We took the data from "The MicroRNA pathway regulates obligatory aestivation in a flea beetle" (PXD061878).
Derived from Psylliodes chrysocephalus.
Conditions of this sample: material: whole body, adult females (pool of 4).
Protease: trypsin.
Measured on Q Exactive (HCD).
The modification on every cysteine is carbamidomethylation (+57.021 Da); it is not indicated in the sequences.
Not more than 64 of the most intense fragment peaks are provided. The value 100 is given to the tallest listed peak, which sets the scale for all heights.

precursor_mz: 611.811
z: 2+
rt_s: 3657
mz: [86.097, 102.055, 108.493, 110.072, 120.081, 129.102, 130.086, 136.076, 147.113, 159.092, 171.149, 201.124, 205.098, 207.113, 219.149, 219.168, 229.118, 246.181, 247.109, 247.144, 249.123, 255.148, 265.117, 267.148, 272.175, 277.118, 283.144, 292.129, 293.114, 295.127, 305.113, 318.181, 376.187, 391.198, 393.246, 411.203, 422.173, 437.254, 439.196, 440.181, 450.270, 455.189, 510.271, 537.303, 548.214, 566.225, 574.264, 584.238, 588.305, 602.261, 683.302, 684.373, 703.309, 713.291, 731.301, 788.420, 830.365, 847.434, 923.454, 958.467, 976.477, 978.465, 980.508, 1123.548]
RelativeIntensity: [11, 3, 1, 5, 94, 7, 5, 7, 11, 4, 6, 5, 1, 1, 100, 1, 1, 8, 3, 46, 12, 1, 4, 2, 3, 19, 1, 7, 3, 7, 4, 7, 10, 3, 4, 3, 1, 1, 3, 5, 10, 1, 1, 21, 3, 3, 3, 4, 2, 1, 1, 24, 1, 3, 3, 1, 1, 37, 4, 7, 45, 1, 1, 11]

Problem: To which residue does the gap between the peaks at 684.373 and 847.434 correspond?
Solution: The gap equals 163.061 and corresponds to tyrosine (Y), which has a residue mass of 163.063.

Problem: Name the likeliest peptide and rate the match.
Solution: VFEYFSGFVK (0.99)

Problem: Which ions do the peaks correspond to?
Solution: 147.113 y1+, 246.181 y2+, 393.246 y3+, 450.270 y4+, 537.303 y5+, 684.373 y6+, 847.434 y7+, 976.477 y8+, 1123.548 y9+, 247.144 b2+, 376.187 b3+, 830.365 b7+, 129.102 y1-H2O+, 130.086 y1-NH3+, 958.467 y8-H2O+, 219.149 a2+, 205.098 internal GF, 249.123 internal FE-CO, 265.117 internal EY-CO, 277.118 internal FE, 292.129 internal FSG, 293.114 internal EY, 391.198 internal SGFV, 422.173 internal FEY-H2O, 439.196 internal FSGF, 440.181 internal FEY, 455.189 internal YFSG, 102.055 immonium E, 120.081 immonium F, 136.076 immonium Y

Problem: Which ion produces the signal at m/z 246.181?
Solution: m/z 246.181 = y2+; the last 2 residues (VK), charge 1+.

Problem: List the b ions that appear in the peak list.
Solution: b2, b3 and b7.